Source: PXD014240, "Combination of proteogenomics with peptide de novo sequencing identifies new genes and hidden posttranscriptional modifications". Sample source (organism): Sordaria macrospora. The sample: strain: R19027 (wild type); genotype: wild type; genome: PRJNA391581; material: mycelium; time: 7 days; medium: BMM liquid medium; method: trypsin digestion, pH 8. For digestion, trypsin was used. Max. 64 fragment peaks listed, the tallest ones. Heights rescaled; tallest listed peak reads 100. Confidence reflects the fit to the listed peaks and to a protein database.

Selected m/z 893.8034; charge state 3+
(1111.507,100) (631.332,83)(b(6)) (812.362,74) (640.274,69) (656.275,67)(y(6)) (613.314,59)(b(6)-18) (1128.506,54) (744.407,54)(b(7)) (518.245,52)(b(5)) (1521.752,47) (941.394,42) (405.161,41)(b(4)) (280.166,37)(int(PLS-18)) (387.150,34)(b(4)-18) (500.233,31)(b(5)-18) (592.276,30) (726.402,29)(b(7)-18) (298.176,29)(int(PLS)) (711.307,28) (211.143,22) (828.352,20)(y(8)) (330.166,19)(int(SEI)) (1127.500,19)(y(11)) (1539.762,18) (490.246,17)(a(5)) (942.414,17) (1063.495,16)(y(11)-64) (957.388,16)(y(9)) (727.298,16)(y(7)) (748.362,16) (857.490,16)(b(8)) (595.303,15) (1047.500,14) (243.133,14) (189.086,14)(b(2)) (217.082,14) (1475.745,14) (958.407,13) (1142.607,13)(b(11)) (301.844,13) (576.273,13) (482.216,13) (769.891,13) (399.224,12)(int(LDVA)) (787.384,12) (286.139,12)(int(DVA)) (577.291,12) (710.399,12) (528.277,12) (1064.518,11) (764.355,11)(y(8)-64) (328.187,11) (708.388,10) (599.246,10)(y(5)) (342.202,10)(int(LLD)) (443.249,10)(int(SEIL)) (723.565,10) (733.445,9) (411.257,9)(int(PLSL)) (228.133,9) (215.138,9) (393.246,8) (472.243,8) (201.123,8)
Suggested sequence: STSEILLLDVAPLSLGIETAGGM[+15.9949]M[+15.9949]TK (90%)
Molecular formula: C115H199N27O41S2
Mass error: +4.7 ppm
Matched intensity: 49%
Bond coverage: 13 of 25
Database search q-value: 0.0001
Taxon: Sordaria macrospora
Order not shown by the fragments: S1-T2, S3-E4, D9-A11, P12-L15, G16-I17, G22-K26